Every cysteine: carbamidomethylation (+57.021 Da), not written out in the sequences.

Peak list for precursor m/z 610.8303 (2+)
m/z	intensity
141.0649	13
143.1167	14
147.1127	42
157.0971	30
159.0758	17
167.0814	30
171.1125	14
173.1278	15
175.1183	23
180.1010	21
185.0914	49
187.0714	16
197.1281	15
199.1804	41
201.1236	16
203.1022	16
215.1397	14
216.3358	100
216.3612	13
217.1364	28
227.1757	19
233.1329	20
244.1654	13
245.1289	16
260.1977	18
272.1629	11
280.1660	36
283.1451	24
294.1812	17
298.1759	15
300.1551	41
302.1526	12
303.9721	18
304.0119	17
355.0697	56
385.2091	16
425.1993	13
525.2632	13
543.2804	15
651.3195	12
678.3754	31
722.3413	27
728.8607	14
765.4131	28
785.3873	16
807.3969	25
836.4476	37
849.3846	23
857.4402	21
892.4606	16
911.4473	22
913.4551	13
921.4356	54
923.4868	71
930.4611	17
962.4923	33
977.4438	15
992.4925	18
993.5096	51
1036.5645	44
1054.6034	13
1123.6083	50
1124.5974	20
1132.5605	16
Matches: {"PSLSASPSTVFK": 0.90, "SLPSYGLENLK": 0.05}
More than one sequence is compatible with the scan.
Formula: C55H89N13O18; Error: +1.0 ppm; Intensity explained: 33%; Precursor neutral mass: 1219.646 Da
Peak annotations, assuming the first: 147.1127 = y1+; 294.1812 = y2+; 678.3754 = y6+; 765.4131 = y7+; 836.4476 = y8+; 923.4868 = y9+; 1036.5645 = y10+; 1123.6083 = y11+; 185.0914 = b2+; 298.1759 = b3+; 385.2091 = b4+; 543.2804 = b6+; 167.0814 = b2-H2O+; 280.1660 = b3-H2O+; 525.2632 = b6-H2O+; 157.0971 = a2+

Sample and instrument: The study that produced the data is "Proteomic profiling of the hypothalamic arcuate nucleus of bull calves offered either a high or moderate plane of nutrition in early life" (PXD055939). Source species: Bos taurus. Sample details: material: hypothalamic arcuate nucleus. Protein digestion was performed with trypsin. The spectra come from Q Exactive HF, and fragmentation was by HCD.